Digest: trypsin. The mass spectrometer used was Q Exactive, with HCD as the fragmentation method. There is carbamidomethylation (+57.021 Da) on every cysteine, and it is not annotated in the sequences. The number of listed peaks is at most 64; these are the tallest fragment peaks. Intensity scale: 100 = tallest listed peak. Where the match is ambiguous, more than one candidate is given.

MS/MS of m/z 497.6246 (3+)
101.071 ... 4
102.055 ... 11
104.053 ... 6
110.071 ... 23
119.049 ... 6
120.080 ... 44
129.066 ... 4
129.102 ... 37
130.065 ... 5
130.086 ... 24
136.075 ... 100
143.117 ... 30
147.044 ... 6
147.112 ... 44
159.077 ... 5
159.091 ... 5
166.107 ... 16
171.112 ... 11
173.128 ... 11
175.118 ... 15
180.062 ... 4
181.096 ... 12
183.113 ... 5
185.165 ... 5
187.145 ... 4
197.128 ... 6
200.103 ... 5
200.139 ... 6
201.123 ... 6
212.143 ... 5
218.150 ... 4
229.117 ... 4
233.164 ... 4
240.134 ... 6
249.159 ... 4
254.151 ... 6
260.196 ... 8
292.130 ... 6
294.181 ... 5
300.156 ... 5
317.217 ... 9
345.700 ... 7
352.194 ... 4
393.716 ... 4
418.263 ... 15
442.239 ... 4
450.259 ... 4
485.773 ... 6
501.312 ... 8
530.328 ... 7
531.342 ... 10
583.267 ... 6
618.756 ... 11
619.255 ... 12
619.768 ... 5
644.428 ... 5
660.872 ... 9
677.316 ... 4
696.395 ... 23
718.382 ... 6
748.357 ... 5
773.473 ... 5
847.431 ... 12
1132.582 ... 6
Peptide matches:
  VADRIYEILTGIK (99%)
Molecular formula: C68H115N17O20; Calculated monoisotopic mass: 1489.8504 Da; Precursor mass error: +1.0 ppm; Backbone bonds with an ion: 9 of 12; Measured neutral mass: 1489.852 Da
Annotated peaks: 147.112 is y1 +K | 260.196 is y2 +I | 317.217 is y3 +G | 418.263 is y4 +T | 644.428 is y6 +IL | 773.473 is y7 +E | 660.872 is y11^2 | 696.395 is y12^2 +A | 171.112 is b2 +VA | 442.239 is b4 +DR | 718.382 is b6 +IY | 847.431 is b7 +E | 129.102 is y1-H2O | 130.086 is y1-NH3 | 201.123 is y4-NH3^2 | 143.117 is a2 | 159.077 is internal TG | 102.055 is Imm-E | 136.075 is Imm-Y